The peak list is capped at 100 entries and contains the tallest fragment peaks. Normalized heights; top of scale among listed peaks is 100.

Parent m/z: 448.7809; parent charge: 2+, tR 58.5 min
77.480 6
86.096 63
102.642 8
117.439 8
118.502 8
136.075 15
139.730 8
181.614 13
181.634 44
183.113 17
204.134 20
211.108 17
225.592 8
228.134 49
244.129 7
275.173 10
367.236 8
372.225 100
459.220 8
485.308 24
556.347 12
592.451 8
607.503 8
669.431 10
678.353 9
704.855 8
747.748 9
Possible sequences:
  LNLAIPAGK (confidence 99%)
Elemental formula: C41H73N11O11; Matched intensity: 61%; Cleavages seen: 6 of 8; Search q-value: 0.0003; Neutral mass: 895.547 Da
Fragment matches:
m/z 204.134: y2
m/z 275.173: y3
m/z 372.225: y4
m/z 485.308: y5
m/z 556.347: y6
m/z 669.431: y7
m/z 228.134: b2
m/z 211.108: b2-NH3
m/z 86.096: imm. L/I

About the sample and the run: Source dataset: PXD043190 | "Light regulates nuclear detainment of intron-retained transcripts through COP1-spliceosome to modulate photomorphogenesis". This sample is of Arabidopsis thaliana origin. Sample details: genotype: DCS2 overexpression (YFP tag); treatment: immunoprecipitation bait DCS2 (YFP tag). Digestion enzyme: trypsin. The mass spectrometer used was Orbitrap Fusion, with HCD as the fragmentation method.